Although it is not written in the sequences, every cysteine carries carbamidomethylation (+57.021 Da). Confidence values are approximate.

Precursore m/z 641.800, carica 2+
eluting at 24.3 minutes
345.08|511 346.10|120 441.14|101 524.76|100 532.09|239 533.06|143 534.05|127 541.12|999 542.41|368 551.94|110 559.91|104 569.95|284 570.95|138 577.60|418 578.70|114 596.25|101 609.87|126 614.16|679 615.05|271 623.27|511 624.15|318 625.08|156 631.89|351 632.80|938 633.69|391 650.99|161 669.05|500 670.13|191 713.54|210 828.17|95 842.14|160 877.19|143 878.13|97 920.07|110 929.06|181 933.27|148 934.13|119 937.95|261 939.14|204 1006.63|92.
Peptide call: [Acetyl]-SSHSEVPGDPTK (secure)
Elemental formula: C53H83N15O22
Ions assigned:
345.08|511 [y3] 346.10|120 [n/a] 441.14|101 [b4] 524.76|100 [n/a] 532.09|239 [n/a] 533.06|143 [n/a] 534.05|127 [n/a] 541.12|999 [n/a] 542.41|368 [n/a] 551.94|110 [b5-H2O] 559.91|104 [n/a] 569.95|284 [b5] 570.95|138 [b5 isotope] 577.60|418 [y11++] 578.70|114 [n/a] 596.25|101 [n/a] 609.87|126 [n/a] 614.16|679 [y6] 615.05|271 [y6 isotope] 623.27|511 [n/a] 624.15|318 [n/a] 625.08|156 [n/a] 631.89|351 [n/a] 632.80|938 [precursor-H2O++] 633.69|391 [n/a] 650.99|161 [b6-H2O] 669.05|500 [b6] 670.13|191 [b6 isotope] 713.54|210 [n/a] 828.17|95 [n/a] 842.14|160 [y8] 877.19|143 [n/a] 878.13|97 [n/a] 920.07|110 [b9-H2O] 929.06|181 [y9] 933.27|148 [n/a] 934.13|119 [n/a] 937.95|261 [n/a] 939.14|204 [n/a] 1006.63|92 [n/a].

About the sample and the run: Peptides were generated by digestion with trypsin. Tandem mass spectra were obtained by CID. Fragments were measured at unit resolution, so match them within 0.5 m/z.